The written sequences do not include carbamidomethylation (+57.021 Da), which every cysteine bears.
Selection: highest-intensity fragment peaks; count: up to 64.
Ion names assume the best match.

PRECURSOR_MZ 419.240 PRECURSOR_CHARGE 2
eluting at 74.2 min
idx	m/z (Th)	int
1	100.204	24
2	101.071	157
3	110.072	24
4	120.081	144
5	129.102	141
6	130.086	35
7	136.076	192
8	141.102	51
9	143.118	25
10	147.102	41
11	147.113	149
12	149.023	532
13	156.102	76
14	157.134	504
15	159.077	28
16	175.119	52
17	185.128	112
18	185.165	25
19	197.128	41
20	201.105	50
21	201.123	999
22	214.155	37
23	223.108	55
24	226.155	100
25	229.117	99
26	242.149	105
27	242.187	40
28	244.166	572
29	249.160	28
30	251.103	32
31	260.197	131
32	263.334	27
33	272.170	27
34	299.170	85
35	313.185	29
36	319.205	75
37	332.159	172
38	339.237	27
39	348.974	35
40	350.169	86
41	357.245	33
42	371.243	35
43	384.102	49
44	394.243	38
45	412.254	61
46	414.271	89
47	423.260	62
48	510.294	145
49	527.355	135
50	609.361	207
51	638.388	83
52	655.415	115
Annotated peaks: y1-H2O = 129.102, y1-NH3 = 130.086, Imm-Y = 136.076, y1 = 147.113, a2 = 201.123, b2 = 229.117, y2-H2O = 242.187, y2 = 260.197, internal VSY-H2O = 332.159, internal VSY = 350.169, y3 = 423.260, y4 = 510.294, y5 = 609.361
Peptide call: DIVSYLK - 99%
Chemical formula: C39H64N8O12
Calculated mass: 836.4644 Da
Species: Chlamydomonas reinhardtii
Stretches of unproven order: D1-I2

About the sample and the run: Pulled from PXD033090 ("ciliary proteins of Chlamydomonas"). Organism of origin: Chlamydomonas reinhardtii. Conditions of this sample: strain: 21gr (CC-1690, mt+); genotype: wild type; material: cilia. Proteins were subjected to digestion with trypsin. The peptide ions were fragmented by HCD; the mass spectrometer was Q Exactive HF.